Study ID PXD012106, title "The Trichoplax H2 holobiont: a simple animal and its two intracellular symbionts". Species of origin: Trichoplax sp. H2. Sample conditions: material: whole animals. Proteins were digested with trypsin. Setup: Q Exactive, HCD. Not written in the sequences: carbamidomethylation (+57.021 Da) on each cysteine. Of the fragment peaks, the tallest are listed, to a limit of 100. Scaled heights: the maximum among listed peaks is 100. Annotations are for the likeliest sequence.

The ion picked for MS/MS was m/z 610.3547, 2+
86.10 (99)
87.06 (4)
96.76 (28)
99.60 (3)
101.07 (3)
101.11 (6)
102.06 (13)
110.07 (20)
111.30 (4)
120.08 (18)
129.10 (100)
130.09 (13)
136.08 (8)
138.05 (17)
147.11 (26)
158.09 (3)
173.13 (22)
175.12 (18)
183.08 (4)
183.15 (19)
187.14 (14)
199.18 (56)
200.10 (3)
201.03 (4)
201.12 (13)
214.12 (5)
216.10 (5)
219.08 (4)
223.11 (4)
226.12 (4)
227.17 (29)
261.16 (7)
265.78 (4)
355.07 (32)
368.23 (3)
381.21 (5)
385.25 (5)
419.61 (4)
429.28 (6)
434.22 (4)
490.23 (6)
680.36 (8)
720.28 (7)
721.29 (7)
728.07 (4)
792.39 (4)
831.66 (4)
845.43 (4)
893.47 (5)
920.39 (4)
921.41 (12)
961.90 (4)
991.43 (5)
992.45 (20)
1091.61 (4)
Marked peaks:
Imm-N: 87.06
a1: 101.11
Imm-E: 102.06
Imm-F: 120.08
y1-H2O: 129.10
y1-NH3: 130.09
y1: 147.11
y3: 381.21
y6: 680.36
y8: 893.47
y10: 1091.61
Proposed peptides:
- KVVNVAVESFK | good, 90%
Modified residues: none; Formula: C56H94N14O16; Monoisotopic mass: 1218.6972 Da; Mass error: -1.9 ppm; Precursor neutral mass: 1218.695 Da; Order not fixed by the main ion series: N4-V5, A6-E8, S9-F10